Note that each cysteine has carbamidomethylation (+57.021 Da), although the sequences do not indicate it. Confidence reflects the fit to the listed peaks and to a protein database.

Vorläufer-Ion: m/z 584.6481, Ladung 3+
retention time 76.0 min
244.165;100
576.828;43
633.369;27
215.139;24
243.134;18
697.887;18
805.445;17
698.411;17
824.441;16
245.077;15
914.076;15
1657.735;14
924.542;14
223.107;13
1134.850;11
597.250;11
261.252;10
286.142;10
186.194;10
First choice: EDIEITVKENAVHVR
Reliability: 90%
Modifications: none | Formula: C75H126N22O26 | Backbone bonds with an ion: 5 of 14 | Precursor neutral mass: 1750.922 Da | Stretches of unproven order: E1-D2, T6-K8, E9-R15
Peak labels: 245.077 = b2; 576.828 = y10^2; 633.369 = y11^2; 697.887 = y12^2; 824.441 = y7

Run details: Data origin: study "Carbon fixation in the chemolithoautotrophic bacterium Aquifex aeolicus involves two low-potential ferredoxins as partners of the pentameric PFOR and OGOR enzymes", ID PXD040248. Source organism: Aquifex aeolicus. Experimental condition: strain: VF5; material: cells; medium: SME mineral medium with H2/CO2 and thiosulfate; time: late exponential phase; extract: soluble fraction. Digestion protease: trypsin. Mass spectrometer Q Exactive, fragmentation HCD.